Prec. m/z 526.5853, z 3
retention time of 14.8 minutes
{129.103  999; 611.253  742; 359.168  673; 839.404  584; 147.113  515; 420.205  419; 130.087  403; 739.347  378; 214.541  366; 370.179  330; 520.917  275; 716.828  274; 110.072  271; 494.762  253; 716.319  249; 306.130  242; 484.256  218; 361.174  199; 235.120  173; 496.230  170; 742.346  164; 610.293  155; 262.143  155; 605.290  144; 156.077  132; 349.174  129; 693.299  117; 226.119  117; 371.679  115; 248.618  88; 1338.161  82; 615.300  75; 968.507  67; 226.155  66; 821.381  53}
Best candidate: RSDHDKPHQQSDK
P(correct): 0.99
Modifications: none; Chemical formula: C63H100N24O24; Error: -0.1 ppm; Bond coverage: 9 of 12; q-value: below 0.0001; Protein match: Zinc finger CCCH domain-containing protein 4 (Zc3h4, Q6ZPZ3); Protein positions: 377-389; Species: Mus musculus; Order not fixed by the main ion series: R1-D3
Explained peaks:
147.113: y1
262.143: y2
349.174: y3
605.290: y5
742.346: y6
371.679: y6^2
839.404: y7
420.205: y7^2
484.256: y8^2
610.293: y10^2
359.168: b3
496.230: b4
248.618: b4^2
611.253: b5
306.130: b5^2
739.347: b6
370.179: b6^2
615.300: b10^2
716.319: b12^2
129.103: y1-H2O
130.087: y1-NH3
821.381: y7-H2O
361.174: b6-H2O^2
520.917: prec-NH3^3
226.155: KP internal
235.120: PH internal
693.299: PHQQSD internal
110.072: Imm-H

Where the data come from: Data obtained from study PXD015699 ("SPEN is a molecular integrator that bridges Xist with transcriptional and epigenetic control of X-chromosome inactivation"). Sample: Mus musculus. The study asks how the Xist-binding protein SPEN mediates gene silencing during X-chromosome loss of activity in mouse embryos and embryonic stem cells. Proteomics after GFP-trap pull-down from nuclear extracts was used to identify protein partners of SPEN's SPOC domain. Conditions of this sample: material: nuclear extract; extract: GFP-trap immunoprecipitate. Protease used: trypsin. Which instrument and fragmentation? Q Exactive HF-X and HCD.